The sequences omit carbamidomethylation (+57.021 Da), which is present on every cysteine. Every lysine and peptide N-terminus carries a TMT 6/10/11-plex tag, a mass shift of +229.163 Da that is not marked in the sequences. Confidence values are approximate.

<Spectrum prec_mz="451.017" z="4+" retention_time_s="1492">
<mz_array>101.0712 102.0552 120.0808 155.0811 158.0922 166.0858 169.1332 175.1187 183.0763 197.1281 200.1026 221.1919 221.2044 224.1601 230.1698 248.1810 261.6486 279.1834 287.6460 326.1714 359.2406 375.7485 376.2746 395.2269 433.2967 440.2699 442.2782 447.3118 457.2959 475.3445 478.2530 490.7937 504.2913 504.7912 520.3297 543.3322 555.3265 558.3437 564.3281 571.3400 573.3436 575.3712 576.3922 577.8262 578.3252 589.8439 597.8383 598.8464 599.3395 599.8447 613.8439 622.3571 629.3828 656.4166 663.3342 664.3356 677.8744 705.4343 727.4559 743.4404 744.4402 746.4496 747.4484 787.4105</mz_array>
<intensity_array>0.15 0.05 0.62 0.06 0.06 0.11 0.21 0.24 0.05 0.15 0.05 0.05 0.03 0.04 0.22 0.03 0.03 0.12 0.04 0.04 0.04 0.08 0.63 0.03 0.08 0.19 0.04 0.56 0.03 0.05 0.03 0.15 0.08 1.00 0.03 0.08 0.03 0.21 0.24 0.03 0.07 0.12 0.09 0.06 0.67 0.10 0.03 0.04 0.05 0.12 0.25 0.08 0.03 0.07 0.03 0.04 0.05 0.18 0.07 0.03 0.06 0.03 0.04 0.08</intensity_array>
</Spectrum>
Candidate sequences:
#1 YKEEFAQAK	0.99
Modified residues: only the fixed ones
Formula: C75[13C]12H136N15[15N]3O22
Bonds covered: 7 of 8
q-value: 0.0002
Protein: Malate dehydrogenase (DQK91_21620, A0A6P1ZBZ7)
Protein's organism: Oceanidesulfovibrio marinus
Order taken from the database: Y1-K2
Fragment matches:
ion	m/z
b_4²⁺	504.7912
b_5²⁺	578.3252
y_1	376.2746
immonium F	120.0808
y_2	447.3118
b_6²⁺	613.8439
intact tag	230.1698
y_3-NH3	558.3437
b_3²⁺	440.2699
immonium Q	101.0712
y_3	575.3712
b_2²⁺	375.7485
internal-AQ	200.1026
b_7²⁺	677.8744
immonium E	102.0552
y_2²⁺	224.1601
y_4-NH3	629.3828

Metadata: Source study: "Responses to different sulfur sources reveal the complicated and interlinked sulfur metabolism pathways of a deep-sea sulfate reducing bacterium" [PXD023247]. organism=Oceanidesulfovibrio marinus. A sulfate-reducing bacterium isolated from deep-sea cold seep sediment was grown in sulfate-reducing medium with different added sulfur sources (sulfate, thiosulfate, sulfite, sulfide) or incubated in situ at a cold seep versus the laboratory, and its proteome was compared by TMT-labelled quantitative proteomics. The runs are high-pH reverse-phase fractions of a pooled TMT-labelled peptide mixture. Recorded for this sample: run type: fraction series; strain: CS1; material: cells. Proteins were cut into peptides with trypsin. Measured on Q Exactive Plus (HCD).